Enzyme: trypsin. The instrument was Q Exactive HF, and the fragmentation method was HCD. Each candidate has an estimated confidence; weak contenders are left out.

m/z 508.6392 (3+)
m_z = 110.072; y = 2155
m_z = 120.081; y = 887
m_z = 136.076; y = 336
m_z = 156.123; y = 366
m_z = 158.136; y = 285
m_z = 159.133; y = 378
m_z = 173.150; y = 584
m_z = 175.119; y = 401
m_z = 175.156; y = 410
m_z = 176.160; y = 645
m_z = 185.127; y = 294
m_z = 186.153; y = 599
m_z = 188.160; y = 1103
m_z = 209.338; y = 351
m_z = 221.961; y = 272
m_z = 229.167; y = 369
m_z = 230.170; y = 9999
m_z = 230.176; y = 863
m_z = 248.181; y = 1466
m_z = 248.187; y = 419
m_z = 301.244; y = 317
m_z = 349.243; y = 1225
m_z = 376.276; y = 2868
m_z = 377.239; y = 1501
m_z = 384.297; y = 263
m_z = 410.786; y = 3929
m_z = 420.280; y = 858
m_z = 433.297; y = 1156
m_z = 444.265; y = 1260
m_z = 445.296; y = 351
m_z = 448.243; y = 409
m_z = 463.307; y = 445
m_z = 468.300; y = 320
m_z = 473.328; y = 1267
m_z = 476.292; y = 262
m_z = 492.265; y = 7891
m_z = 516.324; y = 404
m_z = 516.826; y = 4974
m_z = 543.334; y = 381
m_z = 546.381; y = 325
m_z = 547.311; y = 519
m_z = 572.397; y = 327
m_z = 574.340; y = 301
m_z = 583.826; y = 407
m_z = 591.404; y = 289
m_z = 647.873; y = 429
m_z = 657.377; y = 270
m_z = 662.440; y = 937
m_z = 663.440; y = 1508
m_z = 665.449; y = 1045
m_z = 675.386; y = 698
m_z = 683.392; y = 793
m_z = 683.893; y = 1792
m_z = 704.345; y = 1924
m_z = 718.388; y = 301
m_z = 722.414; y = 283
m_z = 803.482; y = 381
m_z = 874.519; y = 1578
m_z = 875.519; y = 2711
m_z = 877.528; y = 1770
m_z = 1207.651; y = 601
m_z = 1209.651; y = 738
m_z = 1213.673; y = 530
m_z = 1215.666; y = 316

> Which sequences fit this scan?
[TMT6plex]-FDPDSK[TMT6plex]K[TMT6plex]
Match probability: 90%
Other possibilities: [TMT6plex]-FDPDK[TMT6plex]SK[TMT6plex] (5%)

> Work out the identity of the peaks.
- F immonium, 120.081
- whole tag, 230.170
- a1, 349.243
- y1, 376.276
- b1, 377.239
- y3^2, 410.786
- y4^2, 468.300
- b2, 492.265
- y5^2, 516.826
- y6^2, 574.340
- internal-PDSK[TMT6plex], 657.377
- b4, 704.345

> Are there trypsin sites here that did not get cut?
1: after K6.

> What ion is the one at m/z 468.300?
m/z 468.300 represents y4^2, namely the last 4 residues (DSKK), charge 2+.